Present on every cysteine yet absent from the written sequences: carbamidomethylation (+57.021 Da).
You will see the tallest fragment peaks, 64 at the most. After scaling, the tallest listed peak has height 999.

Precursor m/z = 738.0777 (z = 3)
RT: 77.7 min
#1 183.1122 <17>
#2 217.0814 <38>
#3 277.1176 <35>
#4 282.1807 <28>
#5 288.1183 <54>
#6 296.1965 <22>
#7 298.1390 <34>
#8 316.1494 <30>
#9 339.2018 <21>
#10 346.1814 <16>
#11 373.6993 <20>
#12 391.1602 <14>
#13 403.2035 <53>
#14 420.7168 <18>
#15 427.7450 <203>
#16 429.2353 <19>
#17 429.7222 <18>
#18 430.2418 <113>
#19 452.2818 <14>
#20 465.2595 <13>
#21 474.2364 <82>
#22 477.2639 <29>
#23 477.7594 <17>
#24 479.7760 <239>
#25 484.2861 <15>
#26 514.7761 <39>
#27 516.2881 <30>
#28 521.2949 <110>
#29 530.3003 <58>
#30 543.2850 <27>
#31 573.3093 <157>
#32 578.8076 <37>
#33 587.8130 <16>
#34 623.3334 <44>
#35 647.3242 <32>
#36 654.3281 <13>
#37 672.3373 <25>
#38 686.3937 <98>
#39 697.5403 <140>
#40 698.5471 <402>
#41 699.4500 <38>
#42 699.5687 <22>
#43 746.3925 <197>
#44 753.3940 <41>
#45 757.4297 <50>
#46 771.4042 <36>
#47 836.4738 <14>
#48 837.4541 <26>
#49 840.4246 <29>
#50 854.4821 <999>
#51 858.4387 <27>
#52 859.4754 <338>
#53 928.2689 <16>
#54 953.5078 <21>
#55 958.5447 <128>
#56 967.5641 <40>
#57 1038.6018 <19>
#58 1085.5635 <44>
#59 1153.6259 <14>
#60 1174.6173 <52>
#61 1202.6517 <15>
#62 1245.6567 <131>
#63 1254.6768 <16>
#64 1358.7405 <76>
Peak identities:
- 346.18: y3
- 403.20: y4
- 516.29: y5
- 573.31: y6
- 686.39: y7
- 757.43: y8
- 854.48: y9
- 427.75: y9(2+)
- 967.56: y10
- 484.29: y10(2+)
- 1038.60: y11
- 1153.63: y12
- 1254.68: y13
- 647.32: b6
- 746.39: b7
- 373.70: b7(2+)
- 859.48: b8
- 430.24: b8(2+)
- 958.54: b9
- 479.78: b9(2+)
- 530.30: b10(2+)
- 1174.62: b11
- 587.81: b11(2+)
- 1245.66: b12
- 623.33: b12(2+)
- 1358.74: b13
- 837.45: y9-NH3
- 521.29: b10-H2O(2+)
- 578.81: b11-H2O(2+)
- 217.08: int(TD)
- 282.18: int(AIP)
- 288.12: int(TDA)
- 298.14: int(VTD-H2O)
- 316.15: int(VTD)
- 339.20: int(PALG)
- 429.24: int(LVTD)
Candidate: (carb)-AHPQGLVLVTDAIPALGLGNGR
Confidence: 99%
Runners-up: none close
Calculated mass: 2211.2124 Da
Precursor mass error: -0.5 ppm
Bonds covered: 14 of 21
Protein: N-acetylglucosamine-6-phosphate deacetylase (AMDHD2, Q9Y303)
Position in protein: 284-305
Measured neutral mass: 2211.211 Da
Residues the ladder does not order: A1-L6, N20-R22

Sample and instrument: Sample from Homo sapiens. Recorded for this sample: strain: BT-474; material: cultured breast cancer cells; extract: full proteome, hydrophilic strong anion exchange fractionation; fraction: 4. Digestion of the proteins employed trypsin. Peptides were fragmented with HCD.